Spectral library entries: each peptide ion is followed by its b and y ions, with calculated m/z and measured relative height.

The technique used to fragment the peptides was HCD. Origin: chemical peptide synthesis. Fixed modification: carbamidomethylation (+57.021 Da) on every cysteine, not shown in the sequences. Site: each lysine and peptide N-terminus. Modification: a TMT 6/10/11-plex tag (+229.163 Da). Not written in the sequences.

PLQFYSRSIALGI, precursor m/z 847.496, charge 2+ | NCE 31
1392.784 Th / 9 <b10>
1254.684 Th / 14 <y11>
1126.625 Th / 20 <y10>
979.557 Th / 11 <y9>
878.497 Th / 9 <b5>
816.494 Th / 20 <y8>
781.948 Th / 61 <b12++>
753.438 Th / 100 <b11++>
715.434 Th / 15 <b4>
696.896 Th / 70 <b10++>
661.377 Th / 30 <b9++>
604.835 Th / 13 <b8++>
568.366 Th / 32 <b3>
561.319 Th / 12 <b7++>
440.307 Th / 26 <b2>
302.207 Th / 9 <y3>
189.123 Th / 9 <y2>

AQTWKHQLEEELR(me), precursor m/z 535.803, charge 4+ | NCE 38
1067.548 Th / 4 <y8>
930.489 Th / 10 <y7>
802.430 Th / 31 <y6>
716.393 Th / 4 <b4>
712.907 Th / 8 <y9++>
689.346 Th / 28 <y5>
669.888 Th / 5 <b7++>
614.002 Th / 5 <y12+++>
605.858 Th / 43 <b6++>
571.316 Th / 4 <y11+++>
570.651 Th / 4 <b10+++>
560.304 Th / 20 <y4>
537.329 Th / 100 <b5++>
534.278 Th / 6 <y8++>
530.314 Th / 17 <b3>
527.636 Th / 5 <b9+++>
484.622 Th / 6 <b8+++>
446.928 Th / 33 <b7+++>
431.261 Th / 9 <y3>
429.266 Th / 8 <b2>
404.241 Th / 16 <b6+++>
302.219 Th / 23 <y2>
301.207 Th / 6 <b1>
189.135 Th / 22 <y1>

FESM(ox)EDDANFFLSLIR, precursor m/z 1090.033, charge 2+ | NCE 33
1439.717 Th / 9 <y12>
1310.674 Th / 11 <y11>
1284.525 Th / 8 <b9>
1195.647 Th / 50 <y10>
1099.445 Th / 18 <b7>
1080.620 Th / 100 <y9>
984.418 Th / 12 <b6>
895.540 Th / 11 <y7>
869.391 Th / 7 <b5>
748.472 Th / 12 <y6>
601.403 Th / 14 <y5>
593.313 Th / 21 <b3>
506.281 Th / 70 <b2>
488.319 Th / 11 <y4>
377.239 Th / 56 <b1>
288.203 Th / 11 <y2>
175.119 Th / 58 <y1>

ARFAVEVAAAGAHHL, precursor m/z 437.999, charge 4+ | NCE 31
1002.593 Th / 2 <b7>
903.525 Th / 6 <b6>
747.390 Th / 2 <y8>
676.353 Th / 10 <y7>
672.385 Th / 1 <b12++>
636.867 Th / 4 <b11++>
608.356 Th / 4 <b10++>
605.315 Th / 20 <y6>
572.837 Th / 43 <b9++>
537.319 Th / 100 <b8++>
534.278 Th / 28 <y5>
501.800 Th / 73 <b7++>
477.257 Th / 3 <y4>
452.266 Th / 82 <b6++>
406.220 Th / 9 <y3>
387.745 Th / 10 <b5++>
338.680 Th / 3 <y7++>
303.161 Th / 12 <y6++>
269.161 Th / 21 <y2>
267.643 Th / 9 <y5++>
239.132 Th / 2 <y4++>
203.614 Th / 1 <y3++>
132.102 Th / 3 <y1>

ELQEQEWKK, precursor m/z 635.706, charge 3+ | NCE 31
986.499 Th / 38 <b6>
857.457 Th / 12 <b5>
773.953 Th / 100 <y8++>
765.422 Th / 50 <b8++>
733.534 Th / 12 <y2>
729.398 Th / 38 <b4>
717.411 Th / 38 <y7++>
653.382 Th / 25 <y6++>
600.355 Th / 25 <b3>
588.861 Th / 75 <y5++>
524.831 Th / 25 <y4++>
472.297 Th / 25 <b2>
460.310 Th / 75 <y3++>
376.276 Th / 50 <y1>
359.213 Th / 50 <b1>

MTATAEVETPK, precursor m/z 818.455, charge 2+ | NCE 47
1062.534 Th / 5 <b8>
933.491 Th / 10 <b7>
834.423 Th / 53 <b6>
705.380 Th / 36 <b5>
634.343 Th / 52 <b4>
574.376 Th / 11 <y3>
533.295 Th / 54 <b3>
473.328 Th / 100 <y2>
462.258 Th / 74 <b2>
376.276 Th / 50 <y1>
361.211 Th / 86 <b1>

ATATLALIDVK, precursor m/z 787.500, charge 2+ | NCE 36
1273.793 Th / 4 <y10>
1198.724 Th / 2 <b10>
1172.745 Th / 3 <y9>
1101.708 Th / 6 <y8>
1099.656 Th / 19 <b9>
1000.660 Th / 7 <y7>
984.629 Th / 9 <b8>
887.576 Th / 16 <y6>
871.545 Th / 26 <b7>
816.539 Th / 15 <y5>
758.461 Th / 45 <b6>
703.455 Th / 18 <y4>
687.424 Th / 30 <b5>
590.371 Th / 30 <y3>
574.340 Th / 37 <b4>
475.344 Th / 100 <y2>
473.292 Th / 26 <b3>
402.255 Th / 23 <b2>
376.276 Th / 44 <y1>
301.207 Th / 29 <b1>